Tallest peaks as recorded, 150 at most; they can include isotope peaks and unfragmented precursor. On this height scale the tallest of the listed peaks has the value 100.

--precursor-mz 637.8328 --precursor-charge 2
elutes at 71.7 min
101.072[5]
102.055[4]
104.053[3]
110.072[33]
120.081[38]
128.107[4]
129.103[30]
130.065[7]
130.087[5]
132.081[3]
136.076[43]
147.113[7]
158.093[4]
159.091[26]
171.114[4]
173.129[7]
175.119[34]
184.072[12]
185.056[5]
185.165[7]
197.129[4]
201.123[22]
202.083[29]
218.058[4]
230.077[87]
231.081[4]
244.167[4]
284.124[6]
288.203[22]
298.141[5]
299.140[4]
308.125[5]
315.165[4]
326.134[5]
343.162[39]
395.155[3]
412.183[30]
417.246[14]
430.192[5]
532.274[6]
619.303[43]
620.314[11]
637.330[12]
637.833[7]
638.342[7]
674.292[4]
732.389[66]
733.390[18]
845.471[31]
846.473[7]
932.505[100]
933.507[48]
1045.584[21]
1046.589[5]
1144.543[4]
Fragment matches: 175.119 -> y1 +R, 288.203 -> y2 +L, 417.246 -> y3 +E, 532.274 -> y4 +D, 619.303 -> y5 +S, 732.389 -> y6 +L, 845.471 -> y7 +I, 932.505 -> y8 +S, 1045.584 -> y9 +I, 230.077 -> b2 +ND, 343.162 -> b3 +I, 430.192 -> b4 +S, 158.093 -> y1-NH3, 326.134 -> b3-NH3, 412.183 -> b4-H2O, 202.083 -> a2, 315.165 -> a3, 637.833 -> precursor^2+, 173.129 -> int. IS-CO, 201.123 -> int. IS, 102.055 -> immonium E, 231.081 -> b2 M+1, 733.390 -> y6 M+1, 846.473 -> y7 M+1, 933.507 -> y8 M+1, 1046.589 -> y9 M+1
Candidate sequences:
  NDISILSDELR - very strong, 99%
Mods: none
Chemical formula: C53H91N15O21
Calculated monoisotopic mass: 1273.6514 Da
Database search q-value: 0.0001
Protein match: Fibrinogen C-terminal domain-containing protein (DPMN_157166, A0A9D4EEY0)
Location: 56-66
Order not fixed by the main ion series: N1-D2

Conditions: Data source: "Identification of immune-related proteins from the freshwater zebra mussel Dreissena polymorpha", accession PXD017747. The sample was obtained from Dreissena polymorpha. The proteins were cleaved with trypsin. Instrument for these spectra: Q Exactive HF.